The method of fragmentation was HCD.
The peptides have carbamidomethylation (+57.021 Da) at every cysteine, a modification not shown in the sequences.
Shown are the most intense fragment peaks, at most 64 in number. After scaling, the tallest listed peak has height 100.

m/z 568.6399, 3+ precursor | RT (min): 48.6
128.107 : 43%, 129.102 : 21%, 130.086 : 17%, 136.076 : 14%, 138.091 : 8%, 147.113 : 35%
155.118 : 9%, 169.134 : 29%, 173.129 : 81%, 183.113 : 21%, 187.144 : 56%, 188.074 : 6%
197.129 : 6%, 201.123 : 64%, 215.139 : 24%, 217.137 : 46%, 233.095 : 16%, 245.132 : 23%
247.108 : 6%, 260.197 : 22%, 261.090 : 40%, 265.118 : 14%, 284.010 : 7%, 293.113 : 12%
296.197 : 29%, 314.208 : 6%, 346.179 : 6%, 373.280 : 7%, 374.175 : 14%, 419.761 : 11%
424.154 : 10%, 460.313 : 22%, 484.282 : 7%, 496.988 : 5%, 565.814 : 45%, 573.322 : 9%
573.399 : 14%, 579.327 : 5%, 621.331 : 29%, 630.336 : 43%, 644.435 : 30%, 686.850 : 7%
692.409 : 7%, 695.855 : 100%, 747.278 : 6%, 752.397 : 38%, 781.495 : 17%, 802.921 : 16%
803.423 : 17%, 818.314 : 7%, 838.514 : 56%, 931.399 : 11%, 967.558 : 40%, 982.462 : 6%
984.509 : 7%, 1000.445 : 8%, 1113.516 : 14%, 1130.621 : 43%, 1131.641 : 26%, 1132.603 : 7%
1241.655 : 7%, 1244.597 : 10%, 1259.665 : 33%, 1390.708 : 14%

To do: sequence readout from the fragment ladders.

The uncharged mass of the precursor at m/z 568.6399 (3+) is 1702.898 Da.

Reading the y ions from the C-terminus, with water plus a proton (19.018) as the start:
y1 147.113: +128.095 = K
y2 260.197: +113.084 = L/I
y3 373.280: +113.083 = L/I
y4 460.313: +87.033 = S
y5 573.399: +113.086 = L/I
y6 644.435: +71.036 = A
y7 781.495: +137.060 = H
y8 838.514: +57.019 = G
y9 967.558: +129.044 = E
y10 1130.621: +163.063 = Y
y11 1259.665: +129.044 = E
y12 1390.708: +131.043 = M
Delta mass, final y ion to intact peptide (MH+): 313.20 = a stretch that the mass alone does not identify

b-ion series, N-terminus onward, starting at 1.007 (a proton):
b2 201.123: +200.116 = possibly L/I + S, or T + V (order not shown)
b3 314.208: +113.085 = L/I
b ion 1244.597: +930.389 = a stretch that the mass alone does not identify

So far the sequence reads [200.116 Da]LMEYEGHALSLLK, with masses in place of the unread parts. L = Leu or Ile.

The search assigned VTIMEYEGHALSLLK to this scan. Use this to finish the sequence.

VT weighs 200.116, for the gap of 200.116.
The peptide's calculated mass is 1702.896 Da.

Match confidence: almost certain, 99%
Peaks accounted for: 147.113 -> y_1, 260.197 -> y_2, 373.280 -> y_3, 187.144 -> y_3^2, 460.313 -> y_4, 573.399 -> y_5, 644.435 -> y_6, 781.495 -> y_7, 838.514 -> y_8, 419.761 -> y_8^2, 967.558 -> y_9, 484.282 -> y_9^2, 1130.621 -> y_10, 565.814 -> y_10^2, 1259.665 -> y_11, 630.336 -> y_11^2, 1390.708 -> y_12, 695.855 -> y_12^2, 752.397 -> y_13^2, 802.921 -> y_14^2, 201.123 -> b_2, 314.208 -> b_3, 1244.597 -> b_11, 129.102 -> y_1-H2O, 130.086 -> y_1-NH3, 1241.655 -> y_11-H2O, 621.331 -> y_11-H2O^2, 686.850 -> y_12-H2O^2, 183.113 -> b_2-H2O, 296.197 -> b_3-H2O, 173.129 -> a_2, 197.129 -> int(TI-H2O), 215.139 -> int(TI), 217.137 -> int(IM-CO), 233.095 -> int(ME-CO), 245.132 -> int(IM), 261.090 -> int(ME), 265.118 -> int(EY-CO), 293.113 -> int(EY), 346.179 -> int(TIM), 374.175 -> int(IME), 424.154 -> int(MEY), 136.076 -> imm(Y), 803.423 -> y_14^2 M+1